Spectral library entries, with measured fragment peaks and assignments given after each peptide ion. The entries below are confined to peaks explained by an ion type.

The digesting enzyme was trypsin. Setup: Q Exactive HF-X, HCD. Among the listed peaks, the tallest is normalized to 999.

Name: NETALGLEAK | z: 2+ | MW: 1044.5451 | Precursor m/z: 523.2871
m/z Relative assignment
102.057 322 imm E
129.104 239 y1-H2O
130.088 103 y1-NH3
147.115 221 y1
171.115 86 internal LG
173.094 87 internal TA
216.101 864 a2
218.153 385 y2
226.085 470 b2-H2O
227.069 126 b2-NH3
244.096 727 b2
300.160 90 internal GLE
327.135 192 b3-H2O
328.115 100 b3-NH3
329.186 191 y3-H2O
345.145 140 b3
347.197 204 y3
371.198 99 internal GLEA
398.171 163 b4-H2O
460.284 104 y4
517.305 854 y5
630.390 563 y6
701.429 634 y7
802.481 999 y8
Confidence: high, 99%

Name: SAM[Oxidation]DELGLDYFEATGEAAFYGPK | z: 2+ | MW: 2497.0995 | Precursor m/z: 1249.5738
m/z Relative assignment
244.169 317 y2
263.073 505 internal M[Oxidation]D
301.191 947 y3
306.115 309 b3
392.117 525 internal M[Oxidation]DE
421.143 573 b4
464.256 710 y4
486.187 290 b5-CH4SO
505.204 315 internal M[Oxidation]DEL
532.177 620 b5-H2O
550.188 999 b5
599.272 284 b6-CH4SO
611.327 605 y5
635.278 238 a6
645.263 345 b6-H2O
663.273 502 b6
682.365 456 y6
702.285 378 b7-H2O
720.292 401 b7
753.405 482 y7
833.385 260 b8
939.467 729 y9
1040.520 653 y10
1041.520 710 y10 13C
1111.557 752 y11
1112.555 840 y11 13C
1240.606 777 y12
1241.599 891 y12 13C
1387.669 626 y13
1388.674 982 y13 13C
1550.732 444 y14
1551.741 707 y14 13C
1665.772 464 y15
Confidence: high, 99%

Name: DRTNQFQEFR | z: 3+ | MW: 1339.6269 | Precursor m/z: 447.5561
m/z Relative assignment
101.073 206 imm Q
120.083 999 imm F
175.121 244 y1
322.192 295 y2
451.237 286 y3
487.233 245 b4
562.266 230 y4-NH3
579.296 545 y4
587.297 107 a5
615.292 431 b5
726.368 159 y5
Confidence: high, 99%

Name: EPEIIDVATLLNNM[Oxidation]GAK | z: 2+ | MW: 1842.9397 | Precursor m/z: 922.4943
m/z Relative assignment
102.057 264 a1
147.115 125 y1
197.131 219 internal TL-H2O
209.095 207 b2-H2O
215.141 221 internal TL
227.106 177 b2
243.136 148 internal EI
338.139 999 b3-H2O
340.192 206 internal PEI
356.150 281 b3
451.224 947 b4-H2O
469.237 254 b4
564.310 478 b5-H2O
650.299 327 y6
679.341 390 b6-H2O
763.387 412 y7
778.408 158 b7-H2O
796.424 140 b7
876.472 293 y8
913.522 181 y9-CH4SO
977.520 501 y9
984.560 317 y10-CH4SO
1048.558 765 y10
1147.629 298 y11
1198.654 266 y12-CH4SO
1262.658 669 y12
1311.741 185 y13-CH4SO
1375.742 366 y13
Confidence: high, 99%